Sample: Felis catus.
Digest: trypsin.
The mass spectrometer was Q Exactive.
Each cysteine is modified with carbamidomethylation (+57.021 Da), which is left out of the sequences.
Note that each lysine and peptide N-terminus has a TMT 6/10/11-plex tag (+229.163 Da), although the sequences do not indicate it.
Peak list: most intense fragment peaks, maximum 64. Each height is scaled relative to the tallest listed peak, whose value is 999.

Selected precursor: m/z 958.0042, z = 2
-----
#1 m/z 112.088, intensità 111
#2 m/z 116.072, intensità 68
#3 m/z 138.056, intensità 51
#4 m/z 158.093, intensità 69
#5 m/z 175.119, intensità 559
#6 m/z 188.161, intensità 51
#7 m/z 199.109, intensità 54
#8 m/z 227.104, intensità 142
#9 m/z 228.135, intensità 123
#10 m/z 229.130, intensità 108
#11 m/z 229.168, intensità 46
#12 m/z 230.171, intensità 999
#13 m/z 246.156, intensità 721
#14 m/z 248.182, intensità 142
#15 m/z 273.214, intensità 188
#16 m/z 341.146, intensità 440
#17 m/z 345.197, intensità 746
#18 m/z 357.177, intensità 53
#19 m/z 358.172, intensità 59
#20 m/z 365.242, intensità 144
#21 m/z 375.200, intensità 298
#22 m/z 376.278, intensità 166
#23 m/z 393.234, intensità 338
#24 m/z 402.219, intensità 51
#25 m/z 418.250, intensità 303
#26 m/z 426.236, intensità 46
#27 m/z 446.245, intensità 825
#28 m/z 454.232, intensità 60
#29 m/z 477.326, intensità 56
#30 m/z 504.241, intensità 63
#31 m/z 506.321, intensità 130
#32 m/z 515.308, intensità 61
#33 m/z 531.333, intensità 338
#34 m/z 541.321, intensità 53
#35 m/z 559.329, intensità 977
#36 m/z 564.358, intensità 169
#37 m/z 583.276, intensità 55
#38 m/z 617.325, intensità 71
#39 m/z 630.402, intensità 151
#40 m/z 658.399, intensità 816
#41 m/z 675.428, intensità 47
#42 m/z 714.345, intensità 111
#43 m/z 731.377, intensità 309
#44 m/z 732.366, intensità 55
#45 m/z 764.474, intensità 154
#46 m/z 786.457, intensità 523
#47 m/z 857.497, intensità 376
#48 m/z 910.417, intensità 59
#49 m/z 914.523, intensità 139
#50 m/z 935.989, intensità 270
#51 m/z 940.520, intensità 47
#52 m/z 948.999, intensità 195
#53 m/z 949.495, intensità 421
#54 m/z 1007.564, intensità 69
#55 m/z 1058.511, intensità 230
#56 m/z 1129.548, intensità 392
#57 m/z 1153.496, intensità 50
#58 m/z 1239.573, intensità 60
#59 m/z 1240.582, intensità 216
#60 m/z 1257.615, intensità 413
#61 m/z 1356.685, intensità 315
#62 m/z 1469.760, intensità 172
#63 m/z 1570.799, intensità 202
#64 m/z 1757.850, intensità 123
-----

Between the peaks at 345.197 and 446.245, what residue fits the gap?
The observed gap, 101.048, agrees with the residue mass of threonine (T), 101.048.

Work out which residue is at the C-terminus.
Arginine [R].

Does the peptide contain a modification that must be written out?
No.

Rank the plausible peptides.
DTLVQATPENIEEAR (confidence 99%)

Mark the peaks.
112.088 is Imm-R-NH3; 158.093 is y1-NH3; 175.119 is y1; 199.109 is TP internal; 227.104 is PE internal; 228.135 is VQ internal; 229.130 is y2-NH3; 230.171 is intact tag; 246.156 is y2; 341.146 is PEN internal; 345.197 is b1; 357.177 is ENI internal; 358.172 is y3-NH3; 375.200 is y3; 418.250 is a2; 446.245 is b2; 454.232 is PENI internal; 504.241 is y4; 531.333 is a3; 541.321 is b3-H2O; 559.329 is b3; 583.276 is PENIE internal; 617.325 is y5; 630.402 is a4; 658.399 is b4; 714.345 is y6-NH3; 786.457 is b5; 857.497 is b6; 948.999 is precursor-H2O 2+; 949.495 is precursor-NH3 2+; 1058.511 is y9; 1129.548 is y10; 1240.582 is y11-NH3; 1257.615 is y11; 1356.685 is y12; 1469.760 is y13; 1570.799 is y14

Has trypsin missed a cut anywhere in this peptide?
There are none.